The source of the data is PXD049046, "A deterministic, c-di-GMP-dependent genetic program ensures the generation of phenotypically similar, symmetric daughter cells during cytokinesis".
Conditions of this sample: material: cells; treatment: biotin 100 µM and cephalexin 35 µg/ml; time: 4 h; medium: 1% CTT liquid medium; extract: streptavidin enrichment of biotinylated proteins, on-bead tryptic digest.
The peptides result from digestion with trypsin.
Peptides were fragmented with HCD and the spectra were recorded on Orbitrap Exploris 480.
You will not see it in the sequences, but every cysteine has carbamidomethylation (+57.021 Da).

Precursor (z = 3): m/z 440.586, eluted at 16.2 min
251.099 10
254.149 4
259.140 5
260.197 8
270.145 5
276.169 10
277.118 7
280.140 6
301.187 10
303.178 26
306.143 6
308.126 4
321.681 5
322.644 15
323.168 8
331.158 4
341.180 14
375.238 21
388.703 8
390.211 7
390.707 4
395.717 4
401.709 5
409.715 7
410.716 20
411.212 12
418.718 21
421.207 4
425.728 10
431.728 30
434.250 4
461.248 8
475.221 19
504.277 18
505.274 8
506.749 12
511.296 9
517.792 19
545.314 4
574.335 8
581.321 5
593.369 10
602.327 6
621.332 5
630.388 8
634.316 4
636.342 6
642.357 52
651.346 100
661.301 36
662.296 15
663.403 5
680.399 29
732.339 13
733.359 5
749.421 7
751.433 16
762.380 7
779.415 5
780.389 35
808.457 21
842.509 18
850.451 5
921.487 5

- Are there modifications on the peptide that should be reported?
  No, nothing to report.

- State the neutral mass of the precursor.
  Result 1318.736 Da; calc: (m/z − 1.00728) × 3.

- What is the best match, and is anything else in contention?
  TAILAAHPGIAER [99%]

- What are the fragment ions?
  642.36 is y6 | 321.68 is y6++ | 779.42 is y7 +H | 390.21 is y7++ | 850.45 is y8 +A | 425.73 is y8++ | 921.49 is y9 +A | 461.25 is y9++ | 517.79 is y10++ +L | 574.34 is y11++ +I

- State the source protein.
  DUF1801 domain-containing protein (HNV28_02795, A0A7Y4IDX4), residues 58 to 70.